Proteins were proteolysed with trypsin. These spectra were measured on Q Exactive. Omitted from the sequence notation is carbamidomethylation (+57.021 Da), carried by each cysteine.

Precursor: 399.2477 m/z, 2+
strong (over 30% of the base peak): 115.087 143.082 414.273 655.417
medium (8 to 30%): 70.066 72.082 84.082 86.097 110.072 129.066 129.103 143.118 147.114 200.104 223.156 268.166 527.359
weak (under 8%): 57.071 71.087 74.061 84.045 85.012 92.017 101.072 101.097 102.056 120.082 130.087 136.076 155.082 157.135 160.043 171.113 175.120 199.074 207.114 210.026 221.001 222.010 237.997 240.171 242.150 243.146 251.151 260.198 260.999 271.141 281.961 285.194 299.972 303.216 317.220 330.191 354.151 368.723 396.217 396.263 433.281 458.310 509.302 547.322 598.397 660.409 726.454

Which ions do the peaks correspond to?
y1 (147.11); y2 (260.20); y3 (317.22); y4 (414.27); y5 (527.36); y6 (598.40); y7 (655.42); y8 (726.45); b2 (143.08); b3 (200.10); b4 (271.14); y1-H2O (129.10); y1-NH3 (130.09); y4-H2O (396.26); a2 (115.09); a4 (243.15); int. AG-CO (101.07); int. AG (129.07); int. GI-CO (143.12); int. PG (155.08); int. GI (171.11); int. GAI (242.15); int. IPG (268.17); Imm-P (70.07); Imm-K-NH3 (84.08); Imm-L/I (86.10)

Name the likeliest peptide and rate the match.
#1 AAGAIPGIK [99%]

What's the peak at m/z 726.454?
The ion y8 accounts for m/z 726.454: the last 8 residues (AGAIPGIK), charge 1+.

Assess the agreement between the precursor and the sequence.
The theoretical value, m/z 399.2476, yields a relative error of +0.2 ppm.

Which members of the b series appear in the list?
b2, b3 and b4.

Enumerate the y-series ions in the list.
y1, y2, y3, y4, y5, y6, y7 and y8.